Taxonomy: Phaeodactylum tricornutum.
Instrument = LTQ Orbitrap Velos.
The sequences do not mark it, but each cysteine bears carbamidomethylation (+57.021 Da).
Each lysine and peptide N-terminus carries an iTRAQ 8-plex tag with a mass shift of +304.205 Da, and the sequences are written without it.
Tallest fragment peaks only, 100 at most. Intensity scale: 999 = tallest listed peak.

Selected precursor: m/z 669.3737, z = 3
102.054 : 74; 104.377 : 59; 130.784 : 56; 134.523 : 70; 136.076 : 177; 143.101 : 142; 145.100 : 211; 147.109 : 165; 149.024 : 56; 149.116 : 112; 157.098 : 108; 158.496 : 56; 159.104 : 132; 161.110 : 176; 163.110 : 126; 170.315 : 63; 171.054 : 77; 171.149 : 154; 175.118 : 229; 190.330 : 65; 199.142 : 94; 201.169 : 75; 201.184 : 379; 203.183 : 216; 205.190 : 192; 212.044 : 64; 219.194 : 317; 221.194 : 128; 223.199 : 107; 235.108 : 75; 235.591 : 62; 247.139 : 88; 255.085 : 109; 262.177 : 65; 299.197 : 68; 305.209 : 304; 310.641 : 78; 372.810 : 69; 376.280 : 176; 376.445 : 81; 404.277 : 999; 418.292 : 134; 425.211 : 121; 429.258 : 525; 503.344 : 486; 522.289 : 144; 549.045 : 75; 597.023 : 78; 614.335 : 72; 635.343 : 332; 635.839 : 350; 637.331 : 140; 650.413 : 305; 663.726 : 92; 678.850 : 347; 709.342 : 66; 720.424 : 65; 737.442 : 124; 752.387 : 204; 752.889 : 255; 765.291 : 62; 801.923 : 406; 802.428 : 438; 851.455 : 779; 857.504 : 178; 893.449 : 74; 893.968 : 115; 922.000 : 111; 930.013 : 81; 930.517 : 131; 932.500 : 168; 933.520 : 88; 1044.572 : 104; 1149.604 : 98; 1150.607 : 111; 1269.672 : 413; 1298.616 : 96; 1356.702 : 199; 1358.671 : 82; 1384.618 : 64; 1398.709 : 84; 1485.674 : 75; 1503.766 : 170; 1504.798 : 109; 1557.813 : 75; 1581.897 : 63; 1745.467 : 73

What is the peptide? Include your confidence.
#1 VVFSPEADKYSR: near certain, 99%

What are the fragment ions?
175.118 → y1 +R
425.211 → y3 +YS
857.504 → y4 +K
429.258 → y4^2
522.289 → y6^2 +AD
1269.672 → y8 +PE
635.343 → y8^2
1356.702 → y9 +S
678.850 → y9^2
1503.766 → y10 +F
752.387 → y10^2
801.923 → y11^2 +V
404.277 → b1 +V
503.344 → b2 +V
650.413 → b3 +F
737.442 → b4 +S
1149.604 → b8
1581.897 → b9 +K
376.280 → a1
235.108 → int. FS
247.139 → int. VF
102.054 → E immonium
136.076 → Y immonium
305.209 → intact tag
635.839 → y8^2 13C
752.889 → y10^2 13C
802.428 → y11^2 13C
1150.607 → b8 13C

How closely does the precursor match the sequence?
Calculated m/z: 669.3771; error: -5.0 ppm.

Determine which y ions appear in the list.
y1, y3, y4, y6, y8, y9, y10 and y11.

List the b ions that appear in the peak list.
b1, b2, b3, b4, b8 and b9.

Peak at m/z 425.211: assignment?
Ion: y3. m/z: 425.211. Corresponds to the last 3 residues (YSR), charge 1+.